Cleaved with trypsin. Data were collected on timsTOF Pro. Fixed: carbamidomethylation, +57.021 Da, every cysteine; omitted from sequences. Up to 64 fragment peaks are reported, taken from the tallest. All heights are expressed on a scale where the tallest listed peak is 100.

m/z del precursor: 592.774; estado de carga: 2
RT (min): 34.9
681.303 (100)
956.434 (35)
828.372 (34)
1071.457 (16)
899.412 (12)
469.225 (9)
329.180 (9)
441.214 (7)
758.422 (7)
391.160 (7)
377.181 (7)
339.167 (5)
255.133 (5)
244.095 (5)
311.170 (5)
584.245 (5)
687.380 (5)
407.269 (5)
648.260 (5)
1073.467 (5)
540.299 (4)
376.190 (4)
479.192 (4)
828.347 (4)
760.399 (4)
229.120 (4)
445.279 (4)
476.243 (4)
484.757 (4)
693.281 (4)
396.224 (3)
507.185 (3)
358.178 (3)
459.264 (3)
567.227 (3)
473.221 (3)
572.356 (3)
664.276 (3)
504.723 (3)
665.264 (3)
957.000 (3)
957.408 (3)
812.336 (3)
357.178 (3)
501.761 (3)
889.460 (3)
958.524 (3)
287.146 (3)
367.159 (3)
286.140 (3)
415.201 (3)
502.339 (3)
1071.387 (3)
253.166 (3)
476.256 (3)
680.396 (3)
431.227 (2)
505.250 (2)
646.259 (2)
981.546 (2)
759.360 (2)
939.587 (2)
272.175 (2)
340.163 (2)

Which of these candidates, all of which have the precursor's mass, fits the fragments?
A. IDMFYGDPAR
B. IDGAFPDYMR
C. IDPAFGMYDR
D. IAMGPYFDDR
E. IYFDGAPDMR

B

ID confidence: very high
Matched peaks:
- 469.23: y3 +YMR
- 584.25: y4 +D
- 681.30: y5 +P
- 828.37: y6 +F
- 899.41: y7 +A
- 956.43: y8 +G
- 1071.46: y9 +D
- 229.12: b2 +ID
- 286.14: b3 +G
- 357.18: b4 +A
- 567.23: y4-17
- 664.28: y5-17
- 339.17: b4-18
- 244.10: internal-DGA
- 391.16: internal-DGAF